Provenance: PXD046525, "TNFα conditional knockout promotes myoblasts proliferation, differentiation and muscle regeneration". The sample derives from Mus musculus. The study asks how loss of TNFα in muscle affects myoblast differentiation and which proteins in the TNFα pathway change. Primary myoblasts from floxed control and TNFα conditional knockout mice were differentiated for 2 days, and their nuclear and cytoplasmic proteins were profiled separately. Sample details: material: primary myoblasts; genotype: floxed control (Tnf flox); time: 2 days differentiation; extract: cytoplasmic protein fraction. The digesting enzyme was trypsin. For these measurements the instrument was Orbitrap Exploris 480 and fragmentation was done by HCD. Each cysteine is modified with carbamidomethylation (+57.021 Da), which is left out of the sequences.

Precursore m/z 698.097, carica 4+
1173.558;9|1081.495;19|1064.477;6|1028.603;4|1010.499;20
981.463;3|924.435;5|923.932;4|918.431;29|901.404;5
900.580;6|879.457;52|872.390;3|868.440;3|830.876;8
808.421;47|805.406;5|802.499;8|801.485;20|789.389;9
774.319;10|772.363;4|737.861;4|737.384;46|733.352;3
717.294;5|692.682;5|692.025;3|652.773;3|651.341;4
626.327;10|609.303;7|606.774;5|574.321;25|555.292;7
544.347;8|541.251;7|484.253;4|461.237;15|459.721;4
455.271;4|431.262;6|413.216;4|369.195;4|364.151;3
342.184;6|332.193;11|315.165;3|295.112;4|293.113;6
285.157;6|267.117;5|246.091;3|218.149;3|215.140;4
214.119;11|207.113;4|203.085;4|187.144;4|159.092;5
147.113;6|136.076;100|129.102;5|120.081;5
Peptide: ITNDAREDEMEENLTQVGSILGNLK
Confidence in the match: fairly confident, 90%
Runners-up: none close
Mods: none | Calculated mass: 2788.3549 Da | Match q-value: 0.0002 | Source protein: Synaptosomal-associated protein 23 (Snap23, O09044) | Observed mass: 2788.359 Da | Residues whose order the peaks leave open: I1-T2, N3-E11, L14-T15, Q16-V17, G18-I20, G22-L24
Ions assigned:
147.113,y1
431.262,y4
544.347,y5
801.485,y8
1028.603,y10
215.140,b2
652.773,b11++
717.294,b12++
774.319,b13++
129.102,y1-H2O
187.144,a2
Likely interfering peptide: VNAQAAAYEYMAAYIENAK/3 at m/z 697.67, with b2 214.119, y2 218.149, b3 285.157, y3 332.193, b4 413.216, y4 461.237, b5 484.253, b6 555.292, y5 574.321, b7 626.327, y6 737.384, b8 789.389, y7 808.421, y8 879.457, b9 918.431, y9 1010.499, b10 1081.495, y10 1173.558